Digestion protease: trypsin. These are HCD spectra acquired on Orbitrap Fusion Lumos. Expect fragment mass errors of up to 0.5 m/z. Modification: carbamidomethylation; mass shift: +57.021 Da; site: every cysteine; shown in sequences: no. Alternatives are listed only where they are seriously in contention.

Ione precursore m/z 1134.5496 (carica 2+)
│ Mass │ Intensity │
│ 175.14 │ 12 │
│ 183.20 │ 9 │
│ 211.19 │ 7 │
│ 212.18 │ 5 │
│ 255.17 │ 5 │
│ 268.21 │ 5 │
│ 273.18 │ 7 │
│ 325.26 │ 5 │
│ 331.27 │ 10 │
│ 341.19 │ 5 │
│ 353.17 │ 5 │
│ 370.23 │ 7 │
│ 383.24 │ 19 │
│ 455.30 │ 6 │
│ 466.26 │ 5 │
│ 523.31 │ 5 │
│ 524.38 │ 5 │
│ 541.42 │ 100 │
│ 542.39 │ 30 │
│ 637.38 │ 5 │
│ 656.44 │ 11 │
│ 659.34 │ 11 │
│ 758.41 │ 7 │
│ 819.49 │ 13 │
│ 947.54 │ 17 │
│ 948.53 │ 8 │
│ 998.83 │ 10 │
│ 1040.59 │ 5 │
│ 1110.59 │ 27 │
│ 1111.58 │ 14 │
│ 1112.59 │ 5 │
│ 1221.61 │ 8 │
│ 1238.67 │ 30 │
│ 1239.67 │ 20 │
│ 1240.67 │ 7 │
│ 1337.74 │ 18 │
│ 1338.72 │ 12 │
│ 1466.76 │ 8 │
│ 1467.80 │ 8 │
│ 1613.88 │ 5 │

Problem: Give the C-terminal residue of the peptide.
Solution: Residue: arginine (R).

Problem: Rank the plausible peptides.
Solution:
1. GTNPLGDFEVQYQYDPIGVR (confident)

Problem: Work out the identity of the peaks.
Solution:
y1: 175.14
y3: 331.27
y5: 541.42
y6: 656.44
y7: 819.49
y8: 947.54
y9: 1110.59
y10: 1238.67
y11: 1337.74
y12: 1466.76
y13: 1613.88
y17++: 998.83
b3: 273.18
b4: 370.23
y5-NH3: 524.38
y10-NH3: 1221.61
b3-H2O: 255.17
b4-NH3: 353.17
b5-NH3: 466.26
b6-NH3: 523.31
b7-H2O: 637.38
a5: 455.30
y5 iso1: 542.39
y8 iso1: 948.53
y9 iso1: 1111.58
y10 iso1: 1239.67
y11 iso1: 1338.72
y12 iso1: 1467.80

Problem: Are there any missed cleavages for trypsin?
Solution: No missed sites.

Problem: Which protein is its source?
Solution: Arachidonate 5-lipoxygenase-like (A0A913YVD8), residues 630 to 649; the same sequence is also encoded elsewhere (other genes: 1).